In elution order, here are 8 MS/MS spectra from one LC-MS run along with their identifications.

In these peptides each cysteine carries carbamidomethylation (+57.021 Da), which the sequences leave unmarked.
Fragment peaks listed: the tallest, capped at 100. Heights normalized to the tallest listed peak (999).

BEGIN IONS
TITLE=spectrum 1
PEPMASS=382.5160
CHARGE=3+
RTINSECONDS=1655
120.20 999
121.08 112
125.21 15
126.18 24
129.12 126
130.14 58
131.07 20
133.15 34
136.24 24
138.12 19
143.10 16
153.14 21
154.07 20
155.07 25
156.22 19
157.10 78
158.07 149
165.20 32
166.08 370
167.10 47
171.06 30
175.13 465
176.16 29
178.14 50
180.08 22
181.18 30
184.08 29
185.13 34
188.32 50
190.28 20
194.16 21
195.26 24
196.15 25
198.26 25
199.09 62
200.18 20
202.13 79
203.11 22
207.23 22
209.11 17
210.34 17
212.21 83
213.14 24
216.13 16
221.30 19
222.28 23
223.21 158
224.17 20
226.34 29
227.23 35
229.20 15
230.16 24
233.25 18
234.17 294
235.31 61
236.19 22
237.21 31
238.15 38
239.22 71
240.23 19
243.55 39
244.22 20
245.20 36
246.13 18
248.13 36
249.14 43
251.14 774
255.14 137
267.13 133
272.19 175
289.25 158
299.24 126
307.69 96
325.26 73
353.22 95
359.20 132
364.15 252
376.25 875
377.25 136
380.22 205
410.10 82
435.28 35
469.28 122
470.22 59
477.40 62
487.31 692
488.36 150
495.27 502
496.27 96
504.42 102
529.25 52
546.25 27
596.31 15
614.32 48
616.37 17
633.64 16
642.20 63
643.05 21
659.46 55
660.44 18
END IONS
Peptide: IHEDFQSNR
Assignment confidence: secure
Close rivals: none
Fragment matches: 120.20 (immonium F) | 175.13 (y1) | 223.21 (a2) | 251.14 (b2) | 272.19 (y2-17) | 289.25 (y2) | 359.20 (y3-17) | 376.25 (y3) | 377.25 (y3 isotope) | 380.22 (b3) | 495.27 (b4) | 496.27 (b4 isotope) | 504.42 (y4)

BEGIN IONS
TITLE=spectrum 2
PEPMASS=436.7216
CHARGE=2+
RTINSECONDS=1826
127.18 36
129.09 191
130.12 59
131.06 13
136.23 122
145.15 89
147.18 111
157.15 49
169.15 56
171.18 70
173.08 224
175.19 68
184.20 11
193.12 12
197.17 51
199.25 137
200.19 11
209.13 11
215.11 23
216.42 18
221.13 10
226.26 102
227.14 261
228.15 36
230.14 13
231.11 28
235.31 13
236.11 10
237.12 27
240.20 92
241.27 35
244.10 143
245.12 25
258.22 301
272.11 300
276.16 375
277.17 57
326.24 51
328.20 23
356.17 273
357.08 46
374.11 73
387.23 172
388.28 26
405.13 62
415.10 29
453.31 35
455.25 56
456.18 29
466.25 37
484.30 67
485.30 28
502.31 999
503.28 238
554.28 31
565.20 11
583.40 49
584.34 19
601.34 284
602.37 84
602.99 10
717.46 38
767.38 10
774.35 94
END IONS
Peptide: DGVVPEEK
Assignment confidence: secure
Close rivals: none
Fragment matches: 129.09 (y1-18) | 145.15 (a2) | 147.18 (y1) | 173.08 (b2) | 244.10 (a3) | 258.22 (y2-18) | 272.11 (b3) | 276.16 (y2) | 387.23 (y3-18) | 405.13 (y3) | 484.30 (y4-18) | 502.31 (y4) | 503.28 (y4 isotope) | 583.40 (y5-18) | 601.34 (y5) | 602.37 (y5 isotope)

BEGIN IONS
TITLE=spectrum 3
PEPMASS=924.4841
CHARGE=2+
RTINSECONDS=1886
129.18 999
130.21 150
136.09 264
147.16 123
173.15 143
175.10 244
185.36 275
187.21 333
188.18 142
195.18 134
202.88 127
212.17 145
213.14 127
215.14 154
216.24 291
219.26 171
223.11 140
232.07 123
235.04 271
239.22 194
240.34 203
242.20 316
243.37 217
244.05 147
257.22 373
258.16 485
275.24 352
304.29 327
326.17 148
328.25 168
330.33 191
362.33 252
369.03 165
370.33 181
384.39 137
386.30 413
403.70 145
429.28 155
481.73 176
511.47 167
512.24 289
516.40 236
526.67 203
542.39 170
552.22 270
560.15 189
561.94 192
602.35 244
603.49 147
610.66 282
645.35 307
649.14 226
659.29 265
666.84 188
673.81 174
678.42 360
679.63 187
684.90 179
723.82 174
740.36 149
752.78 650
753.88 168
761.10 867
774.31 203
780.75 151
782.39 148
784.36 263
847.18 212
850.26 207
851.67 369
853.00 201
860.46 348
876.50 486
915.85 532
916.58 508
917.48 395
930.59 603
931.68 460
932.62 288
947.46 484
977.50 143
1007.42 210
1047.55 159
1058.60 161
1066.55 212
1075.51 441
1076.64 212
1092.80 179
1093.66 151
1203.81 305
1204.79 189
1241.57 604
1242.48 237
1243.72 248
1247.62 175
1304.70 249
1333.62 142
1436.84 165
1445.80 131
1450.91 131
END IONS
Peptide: IVDYRDNAQKELQQK
Assignment confidence: secure
Close rivals: none
Fragment matches: 129.18 (y1-18) | 136.09 (immonium Y) | 147.16 (y1) | 195.18 (b2-18) | 213.14 (b2) | 257.22 (y2-18) | 258.16 (y2-17) | 275.24 (y2) | 328.25 (b3) | 516.40 (y4) | 645.35 (y5) | 761.10 (y12(2+)) | 851.67 (b14(2+)) | 876.50 (b7) | 915.85 (precursor-18(2+)) | 947.46 (b8) | 1047.55 (a9) | 1058.60 (b9-17) | 1075.51 (b9) | 1076.64 (b9 isotope) | 1304.70 (a11) | 1445.80 (b12)

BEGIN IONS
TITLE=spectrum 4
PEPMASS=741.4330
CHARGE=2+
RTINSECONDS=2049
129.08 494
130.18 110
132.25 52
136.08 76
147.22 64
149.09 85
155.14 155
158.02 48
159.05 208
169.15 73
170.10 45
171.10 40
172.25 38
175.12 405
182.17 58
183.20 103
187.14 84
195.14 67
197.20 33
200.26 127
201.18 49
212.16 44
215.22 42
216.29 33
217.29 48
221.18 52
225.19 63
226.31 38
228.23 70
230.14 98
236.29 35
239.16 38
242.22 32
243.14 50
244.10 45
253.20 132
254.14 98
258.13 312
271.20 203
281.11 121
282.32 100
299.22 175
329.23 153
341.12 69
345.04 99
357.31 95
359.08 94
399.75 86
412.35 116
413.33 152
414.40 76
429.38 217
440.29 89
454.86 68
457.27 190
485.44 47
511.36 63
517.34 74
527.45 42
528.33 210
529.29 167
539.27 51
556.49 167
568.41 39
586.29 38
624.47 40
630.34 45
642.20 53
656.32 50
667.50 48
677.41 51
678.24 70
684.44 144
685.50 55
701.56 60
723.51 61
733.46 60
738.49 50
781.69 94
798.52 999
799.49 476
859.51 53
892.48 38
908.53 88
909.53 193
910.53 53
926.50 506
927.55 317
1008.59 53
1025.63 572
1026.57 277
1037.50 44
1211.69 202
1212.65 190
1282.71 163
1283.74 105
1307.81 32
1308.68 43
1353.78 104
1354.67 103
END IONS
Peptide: KAAWVQPALKVDR
Assignment confidence: secure
Close rivals: none
Fragment matches: 158.02 (y1-17) | 159.05 (immonium W) | 175.12 (y1) | 182.17 (b2-18) | 183.20 (b2-17) | 200.26 (b2) | 243.14 (a3) | 253.20 (b3-18) | 271.20 (b3) | 399.75 (y7(2+)) | 440.29 (b4-17) | 457.27 (b4) | 517.34 (y4) | 528.33 (a5) | 539.27 (b5-17) | 556.49 (b5) | 630.34 (y5) | 677.41 (y12(2+)) | 684.44 (b6) | 685.50 (b6 isotope) | 701.56 (y6) | 798.52 (y7) | 799.49 (y7 isotope) | 908.53 (y8-18) | 909.53 (y8-17) | 910.53 (y8-17 isotope) | 926.50 (y8) | 927.55 (y8 isotope) | 1008.59 (y9-17) | 1025.63 (y9) | 1026.57 (y9 isotope) | 1211.69 (y10) | 1212.65 (y10 isotope) | 1282.71 (y11) | 1283.74 (y11 isotope) | 1307.81 (b12) | 1353.78 (y12) | 1354.67 (y12 isotope)

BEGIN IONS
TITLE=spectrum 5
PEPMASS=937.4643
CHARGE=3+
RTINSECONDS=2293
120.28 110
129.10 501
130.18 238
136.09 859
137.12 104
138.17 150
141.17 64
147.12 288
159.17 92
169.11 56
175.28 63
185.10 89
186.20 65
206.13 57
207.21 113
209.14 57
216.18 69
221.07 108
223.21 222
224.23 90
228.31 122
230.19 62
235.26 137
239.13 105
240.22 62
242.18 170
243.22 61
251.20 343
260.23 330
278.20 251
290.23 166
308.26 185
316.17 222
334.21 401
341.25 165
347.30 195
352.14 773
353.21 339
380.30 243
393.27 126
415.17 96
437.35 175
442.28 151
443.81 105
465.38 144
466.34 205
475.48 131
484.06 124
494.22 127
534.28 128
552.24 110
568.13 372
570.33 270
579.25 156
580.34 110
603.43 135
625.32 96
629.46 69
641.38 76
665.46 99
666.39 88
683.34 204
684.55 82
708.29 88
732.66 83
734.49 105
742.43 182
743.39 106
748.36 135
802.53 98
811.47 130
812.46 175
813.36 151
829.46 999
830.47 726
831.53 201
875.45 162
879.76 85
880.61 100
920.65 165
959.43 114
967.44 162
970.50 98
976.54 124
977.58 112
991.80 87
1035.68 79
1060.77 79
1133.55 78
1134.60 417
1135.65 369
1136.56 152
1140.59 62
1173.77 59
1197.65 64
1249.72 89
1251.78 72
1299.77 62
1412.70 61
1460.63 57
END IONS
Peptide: LTHLNYSFYGTTYDPAHPENTKLK
Assignment confidence: secure
Close rivals: none
Fragment matches: 129.10 (y1-18) | 136.09 (immonium Y) | 147.12 (y1) | 242.18 (y2-18) | 260.23 (y2) | 290.23 (b5(2+)) | 334.21 (b3-18) | 352.14 (b3) | 415.17 (b7(2+) or y7(2+)) | 465.38 (b4) | 568.13 (y10(2+)) | 570.33 (b9(2+)) | 579.25 (b5) | 603.43 (y5) | 625.32 (y11(2+)) | 742.43 (b6) | 743.39 (b6 isotope) | 811.47 (y7-18 or b7-18) | 812.46 (y7-17 or b7-17) | 829.46 (y7 or b7) | 959.43 (b8-17) | 976.54 (b8) | 991.80 (y17(2+) or b17(2+)) | 1134.60 (y10) | 1135.65 (y10 isotope) | 1173.77 (y20(2+)) | 1249.72 (y11) | 1412.70 (y12)

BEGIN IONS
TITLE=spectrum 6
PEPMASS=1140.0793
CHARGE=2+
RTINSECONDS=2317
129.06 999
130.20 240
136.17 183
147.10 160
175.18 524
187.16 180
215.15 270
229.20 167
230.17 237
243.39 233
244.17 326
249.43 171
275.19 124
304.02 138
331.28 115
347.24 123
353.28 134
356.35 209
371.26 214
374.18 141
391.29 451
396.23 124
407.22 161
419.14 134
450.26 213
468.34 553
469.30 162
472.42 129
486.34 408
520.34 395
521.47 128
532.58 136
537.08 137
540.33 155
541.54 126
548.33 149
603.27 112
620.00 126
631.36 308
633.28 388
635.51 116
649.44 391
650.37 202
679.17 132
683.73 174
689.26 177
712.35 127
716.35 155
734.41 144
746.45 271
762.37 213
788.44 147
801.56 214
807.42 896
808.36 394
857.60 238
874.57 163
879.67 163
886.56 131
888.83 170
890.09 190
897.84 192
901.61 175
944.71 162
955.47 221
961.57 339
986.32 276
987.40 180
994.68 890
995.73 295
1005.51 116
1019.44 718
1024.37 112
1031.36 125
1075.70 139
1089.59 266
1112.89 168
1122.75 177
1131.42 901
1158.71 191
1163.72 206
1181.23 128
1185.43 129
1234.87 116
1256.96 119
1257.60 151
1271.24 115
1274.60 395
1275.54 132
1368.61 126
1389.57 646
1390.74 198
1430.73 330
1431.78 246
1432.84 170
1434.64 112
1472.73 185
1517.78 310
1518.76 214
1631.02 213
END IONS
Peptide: EIKDYIKDNAQSQLLESER
Assignment confidence: secure
Close rivals: none
Fragment matches: 136.17 (immonium Y) | 175.18 (y1) | 215.15 (a2) | 353.28 (b3-18) | 371.26 (b3) | 374.18 (y3-17) | 391.29 (y3) | 468.34 (b4-18) | 486.34 (b4) | 520.34 (y4) | 521.47 (y4 isotope) | 631.36 (b5-18) | 633.28 (y5) | 649.44 (b5) | 650.37 (b5 isotope) | 734.41 (a6) | 746.45 (y6) | 762.37 (b6) | 874.57 (y7) | 961.57 (y8) | 1005.51 (b8) | 1019.44 (y17(2+)) | 1075.70 (y18(2+)) | 1089.59 (y9) | 1131.42 (precursor-18(2+)) | 1274.60 (y11) | 1275.54 (y11 isotope) | 1389.57 (y12) | 1390.74 (y12 isotope) | 1517.78 (y13) | 1518.76 (y13 isotope) | 1631.02 (y14)

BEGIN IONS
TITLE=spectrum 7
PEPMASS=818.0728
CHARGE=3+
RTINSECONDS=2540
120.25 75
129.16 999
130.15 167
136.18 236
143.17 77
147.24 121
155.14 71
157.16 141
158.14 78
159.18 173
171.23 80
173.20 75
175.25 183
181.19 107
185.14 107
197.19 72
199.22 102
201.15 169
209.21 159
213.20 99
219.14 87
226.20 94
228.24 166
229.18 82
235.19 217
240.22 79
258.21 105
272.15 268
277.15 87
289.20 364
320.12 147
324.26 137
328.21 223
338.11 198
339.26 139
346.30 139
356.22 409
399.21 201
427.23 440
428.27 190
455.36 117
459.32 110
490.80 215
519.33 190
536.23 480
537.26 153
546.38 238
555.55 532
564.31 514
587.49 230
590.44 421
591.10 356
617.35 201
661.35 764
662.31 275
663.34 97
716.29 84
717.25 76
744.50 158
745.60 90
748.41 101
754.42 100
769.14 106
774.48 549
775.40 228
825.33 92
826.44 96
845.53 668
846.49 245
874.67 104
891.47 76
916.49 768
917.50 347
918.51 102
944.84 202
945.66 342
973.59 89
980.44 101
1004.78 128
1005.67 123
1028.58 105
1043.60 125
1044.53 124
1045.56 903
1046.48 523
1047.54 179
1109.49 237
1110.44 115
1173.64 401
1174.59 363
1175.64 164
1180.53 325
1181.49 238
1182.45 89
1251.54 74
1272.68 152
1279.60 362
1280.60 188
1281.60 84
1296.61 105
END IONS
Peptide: MSHAHPTFAEAVKEAALAATENR
Assignment confidence: secure
Close rivals: none
Fragment matches: 120.25 (immonium F) | 157.16 (y1-18) | 175.25 (y1) | 201.15 (b2-18) | 219.14 (b2) | 272.15 (y2-17) | 289.20 (y2) | 328.21 (a3) | 356.22 (b3) | 399.21 (a4) | 427.23 (b4) | 455.36 (b8(2+)) | 490.80 (b9(2+)) | 519.33 (y4) | 555.55 (b10(2+)) | 564.31 (b5) | 587.49 (y11(2+)) | 590.44 (y5) | 591.10 (b11(2+)) | 661.35 (y6 or b6) | 769.14 (b14(2+)) | 774.48 (y7) | 775.40 (y7 isotope) | 845.53 (y8) | 846.49 (y8 isotope) | 891.47 (b8-18) | 916.49 (y9) | 917.50 (y9 isotope) | 980.44 (b9) | 1028.58 (y10-17) | 1045.56 (y10) | 1046.48 (y10 isotope) | 1109.49 (b10) | 1110.44 (b10 isotope) | 1173.64 (y11) | 1174.59 (y11 isotope) | 1180.53 (b11) | 1181.49 (b11 isotope) | 1272.68 (y12) | 1279.60 (b12) | 1280.60 (b12 isotope)

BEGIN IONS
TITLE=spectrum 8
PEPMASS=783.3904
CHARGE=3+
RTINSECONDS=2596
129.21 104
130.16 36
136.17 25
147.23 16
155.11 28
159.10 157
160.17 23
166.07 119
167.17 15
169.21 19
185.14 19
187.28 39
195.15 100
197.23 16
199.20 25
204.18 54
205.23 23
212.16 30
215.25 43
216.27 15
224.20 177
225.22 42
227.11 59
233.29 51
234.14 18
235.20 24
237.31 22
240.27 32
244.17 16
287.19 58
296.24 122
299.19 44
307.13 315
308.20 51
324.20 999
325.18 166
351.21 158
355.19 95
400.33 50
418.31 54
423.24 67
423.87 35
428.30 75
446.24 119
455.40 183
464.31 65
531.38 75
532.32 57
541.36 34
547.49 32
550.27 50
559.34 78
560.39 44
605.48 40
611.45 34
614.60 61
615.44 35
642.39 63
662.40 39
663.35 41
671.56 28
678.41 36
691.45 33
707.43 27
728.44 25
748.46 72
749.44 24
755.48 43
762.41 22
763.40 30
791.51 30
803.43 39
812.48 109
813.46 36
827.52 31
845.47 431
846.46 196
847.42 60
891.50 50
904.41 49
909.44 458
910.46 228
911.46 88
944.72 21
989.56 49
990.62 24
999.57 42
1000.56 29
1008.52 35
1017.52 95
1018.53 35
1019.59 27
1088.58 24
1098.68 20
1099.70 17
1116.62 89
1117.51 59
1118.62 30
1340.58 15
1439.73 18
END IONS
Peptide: WHPEKPYGMTLVPGGSFIM[Oxidation]GK
Assignment confidence: secure
Close rivals: none
Fragment matches: 129.21 (y1-18) | 136.17 (immonium Y) | 147.23 (y1) | 159.10 (immonium W) | 204.18 (y2) | 296.24 (a2) | 324.20 (b2) | 351.21 (y3) | 446.24 (y4-18) | 455.40 (y9(2+)) | 464.31 (y4) | 550.27 (b4) | 611.45 (y5) | 678.41 (b5) | 755.48 (y7) | 812.48 (y8) | 813.46 (y8 isotope) | 909.44 (y9) | 910.46 (y9 isotope) | 999.57 (b18(2+)) | 1008.52 (y10) | 1439.73 (b12)

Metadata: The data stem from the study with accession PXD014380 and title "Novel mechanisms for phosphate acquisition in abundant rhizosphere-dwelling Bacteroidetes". Organism: Flavobacterium sp. 316. Cleaved with trypsin. Analysis was carried out on Orbitrap Fusion ETD. Fragment m/z values are accurate only to about 0.5.